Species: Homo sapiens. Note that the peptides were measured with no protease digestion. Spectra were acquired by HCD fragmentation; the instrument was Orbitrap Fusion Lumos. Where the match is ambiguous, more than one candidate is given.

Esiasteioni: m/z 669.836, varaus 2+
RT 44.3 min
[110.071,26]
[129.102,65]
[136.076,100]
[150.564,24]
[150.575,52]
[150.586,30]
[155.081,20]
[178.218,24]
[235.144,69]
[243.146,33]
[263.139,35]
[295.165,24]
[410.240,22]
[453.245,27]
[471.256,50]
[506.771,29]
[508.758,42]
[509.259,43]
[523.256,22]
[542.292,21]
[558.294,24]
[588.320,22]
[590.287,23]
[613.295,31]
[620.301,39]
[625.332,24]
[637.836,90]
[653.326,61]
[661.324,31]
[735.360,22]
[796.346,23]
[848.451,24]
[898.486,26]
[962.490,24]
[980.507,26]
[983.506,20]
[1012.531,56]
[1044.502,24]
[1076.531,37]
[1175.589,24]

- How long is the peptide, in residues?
  Peptide length = 10 residues.

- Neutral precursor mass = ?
  1337.657 Da, found by subtracting 1.00728 from the m/z and multiplying the difference by 2.

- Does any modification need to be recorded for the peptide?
  Yes, the peptide has oxidation on M6.

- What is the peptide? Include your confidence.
  VYNNIM(+15.99)RHYL
Assignment confidence: near certain, 99%

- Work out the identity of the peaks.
  295.17 = y_2 | 588.32 = y_4 | 735.36 = y_5 | 848.45 = y_6 | 962.49 = y_7 | 1076.53 = y_8 | 620.30 = y_9^2 | 263.14 = b_2 | 1044.50 = b_8 | 898.49 = y_7-64 | 1012.53 = y_8-64 | 1175.59 = y_9-64 | 980.51 = b_8-64 | 235.14 = a_2 | 637.84 = precursor-64^2 | 661.32 = precursor-17^2 | 110.07 = immonium H | 136.08 = immonium Y

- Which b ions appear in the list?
  b2 and b8.

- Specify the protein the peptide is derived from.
  Interferon-induced helicase C domain-containing protein 1 (IFIH1, Q9BYX4), residues 453 to 462.